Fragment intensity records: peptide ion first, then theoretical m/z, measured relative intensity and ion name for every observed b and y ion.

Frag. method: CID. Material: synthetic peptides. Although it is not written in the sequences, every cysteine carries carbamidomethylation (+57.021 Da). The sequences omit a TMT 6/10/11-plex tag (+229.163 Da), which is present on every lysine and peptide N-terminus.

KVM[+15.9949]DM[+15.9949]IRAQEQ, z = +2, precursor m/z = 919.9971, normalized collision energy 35
782.441 20 b9^2 / 846.963 100 b10^2 / 891.435 80 y7 / 948.559 60 b4

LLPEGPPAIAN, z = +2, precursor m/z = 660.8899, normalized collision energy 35
204.098 8 y2 / 317.182 6 y3 / 343.254 9 b1 / 456.338 100 b2 / 582.325 15 y6 / 639.346 15 y7 / 682.434 15 b4 / 739.455 21 b5
836.508 4 b6 / 865.441 92 y9 / 978.525 8 y10 / 1004.598 23 b8 / 1117.682 40 b9 / 1188.719 4 b10

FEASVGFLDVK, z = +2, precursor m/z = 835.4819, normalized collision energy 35
376.276 22 y1 / 377.239 13 b1 / 475.344 98 y2 / 506.281 32 b2 / 577.318 18 b3 / 590.371 17 y3 / 647.366 1 y10^2 / 664.350 32 b4
703.455 15 y4 / 763.419 28 b5 / 820.440 19 b6 / 850.524 10 y5 / 907.545 53 y6 / 967.509 22 b7 / 1006.613 15 y7 / 1080.593 15 b8
1093.646 23 y8 / 1164.683 23 y9 / 1195.620 100 b9 / 1293.725 13 y10 / 1294.688 18 b10

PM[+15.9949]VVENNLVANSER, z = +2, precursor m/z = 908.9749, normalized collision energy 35
576.274 50 y5 / 1016.512 100 y9 / 1145.555 100 y10 / 1244.623 100 y11

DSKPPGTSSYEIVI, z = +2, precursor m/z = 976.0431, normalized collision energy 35
345.197 4 b1 / 571.335 2 b7^2 / 614.851 2 b8^2 / 658.367 4 b9^2 / 739.898 9 b10^2 / 789.487 15 b3 / 804.419 92 b11^2 / 860.962 100 b12^2
886.540 1 b4 / 910.496 73 b13^2 / 911.472 4 y8 / 1162.599 11 y11 / 1606.889 4 y13 / 1607.832 2 b11